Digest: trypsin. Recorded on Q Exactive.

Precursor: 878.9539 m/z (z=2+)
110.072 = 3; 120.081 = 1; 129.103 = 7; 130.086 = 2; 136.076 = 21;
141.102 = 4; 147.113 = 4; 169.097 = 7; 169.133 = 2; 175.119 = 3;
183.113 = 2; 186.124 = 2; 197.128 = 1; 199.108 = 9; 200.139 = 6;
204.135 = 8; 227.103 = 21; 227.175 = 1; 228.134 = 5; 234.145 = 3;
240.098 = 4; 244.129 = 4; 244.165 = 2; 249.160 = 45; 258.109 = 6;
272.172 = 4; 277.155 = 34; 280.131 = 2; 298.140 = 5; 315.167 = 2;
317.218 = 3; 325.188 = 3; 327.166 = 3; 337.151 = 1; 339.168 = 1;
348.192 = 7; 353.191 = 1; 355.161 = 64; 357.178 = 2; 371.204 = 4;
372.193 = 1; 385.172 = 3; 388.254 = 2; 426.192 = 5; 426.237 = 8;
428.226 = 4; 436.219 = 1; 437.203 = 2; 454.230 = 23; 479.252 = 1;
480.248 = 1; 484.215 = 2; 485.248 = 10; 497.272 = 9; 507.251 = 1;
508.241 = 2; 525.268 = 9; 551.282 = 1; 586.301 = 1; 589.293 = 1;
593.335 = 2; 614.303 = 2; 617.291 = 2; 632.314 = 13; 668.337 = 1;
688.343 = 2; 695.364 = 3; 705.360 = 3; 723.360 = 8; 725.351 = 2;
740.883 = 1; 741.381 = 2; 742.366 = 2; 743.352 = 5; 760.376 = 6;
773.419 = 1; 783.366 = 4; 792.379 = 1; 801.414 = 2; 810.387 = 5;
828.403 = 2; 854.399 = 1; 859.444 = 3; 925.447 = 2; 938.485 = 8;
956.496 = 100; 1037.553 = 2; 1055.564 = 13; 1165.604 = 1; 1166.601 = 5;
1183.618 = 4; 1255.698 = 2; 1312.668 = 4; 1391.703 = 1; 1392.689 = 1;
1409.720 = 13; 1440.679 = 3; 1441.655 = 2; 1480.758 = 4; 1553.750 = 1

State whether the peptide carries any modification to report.
No, none.

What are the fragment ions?
147.113 y1; 234.145 y2; 371.204 y3; 428.226 y4; 485.248 y5; 632.314 y6; 760.376 y7; 859.444 y8; 956.496 y9; 1055.564 y10; 1183.618 y11; 1312.668 y12; 1409.720 y13; 705.360 y13++; 1480.758 y14; 740.883 y14++; 277.155 b2; 348.192 b3; 801.414 b7; 129.103 y1-H2O; 130.086 y1-NH3; 353.191 y3-H2O; 614.303 y6-H2O; 742.366 y7-H2O; 743.352 y7-NH3; 938.485 y9-H2O; 1037.553 y10-H2O; 1165.604 y11-H2O; 1166.601 y11-NH3; 1391.703 y13-H2O; 1392.689 y13-NH3; 249.160 a2; 773.419 a7; 141.102 internal AP-CO; 169.097 internal AP; 169.133 internal VP-CO; 197.128 internal VP; 199.108 internal PE-CO; 200.139 internal QV-CO; 227.103 internal PE; 228.134 internal QV; 240.098 internal EQ-H2O; 258.109 internal EQ; 280.131 internal APE-H2O; 298.140 internal APE; 325.188 internal QVP; 337.151 internal PEQ-H2O; 339.168 internal EQV-H2O; 355.161 internal PEQ; 357.178 internal EQV; 454.230 internal PEQV; 551.282 internal PEQVP; 586.301 internal PVQFGG; 110.072 immonium H; 120.081 immonium F; 136.076 immonium Y; 741.381 y14++ M+1

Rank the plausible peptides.
YIAPEQVPVQFGGHSK
Reliability: 99%
Other contenders: nothing close